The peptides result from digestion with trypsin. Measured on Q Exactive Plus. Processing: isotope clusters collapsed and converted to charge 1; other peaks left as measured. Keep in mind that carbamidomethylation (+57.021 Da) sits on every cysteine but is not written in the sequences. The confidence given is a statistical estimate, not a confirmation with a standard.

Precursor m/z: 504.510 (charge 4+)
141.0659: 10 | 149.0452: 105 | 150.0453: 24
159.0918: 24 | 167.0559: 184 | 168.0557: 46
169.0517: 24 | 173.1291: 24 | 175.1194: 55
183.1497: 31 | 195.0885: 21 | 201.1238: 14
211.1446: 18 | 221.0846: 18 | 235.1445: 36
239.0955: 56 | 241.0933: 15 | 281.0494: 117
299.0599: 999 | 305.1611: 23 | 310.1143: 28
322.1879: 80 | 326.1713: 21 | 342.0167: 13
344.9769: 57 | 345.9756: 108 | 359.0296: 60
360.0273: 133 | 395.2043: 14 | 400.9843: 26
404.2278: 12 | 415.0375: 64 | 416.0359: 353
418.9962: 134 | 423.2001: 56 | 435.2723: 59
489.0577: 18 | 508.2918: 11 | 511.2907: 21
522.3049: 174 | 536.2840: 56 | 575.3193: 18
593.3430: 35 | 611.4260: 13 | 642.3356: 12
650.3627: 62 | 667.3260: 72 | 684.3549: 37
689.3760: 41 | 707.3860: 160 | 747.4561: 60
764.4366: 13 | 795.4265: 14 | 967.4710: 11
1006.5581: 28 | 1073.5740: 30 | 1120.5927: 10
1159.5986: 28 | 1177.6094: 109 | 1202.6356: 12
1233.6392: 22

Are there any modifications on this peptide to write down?
Modifications to report: none.

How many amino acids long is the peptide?
Length: 19 residues.

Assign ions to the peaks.
m/z 175.1194: y1
m/z 322.1879: y2
m/z 435.2723: y3
m/z 522.3049: y4
m/z 593.3430: y5
m/z 650.3627: y6
m/z 707.3860: y7
m/z 195.0885: b2
m/z 310.1143: b3
m/z 423.2001: b4
m/z 536.2840: b5
m/z 667.3260: b6
m/z 795.4265: b7
m/z 1120.5927: b10
m/z 1177.6094: b11
m/z 305.1611: y2-NH3
m/z 689.3760: y7-H2O
m/z 1159.5986: b11-H2O
m/z 395.2043: a4
m/z 508.2918: a5
m/z 326.1713: int(PLD)

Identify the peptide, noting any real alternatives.
HGDIIMKPLDGMGGASIFR [99%]

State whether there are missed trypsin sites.
No missed sites.

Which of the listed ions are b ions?
b2, b3, b4, b5, b6, b7, b10 and b11.

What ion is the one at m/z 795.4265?
m/z 795.4265 = b7; the first 7 residues (HGDIIMK), charge 1+.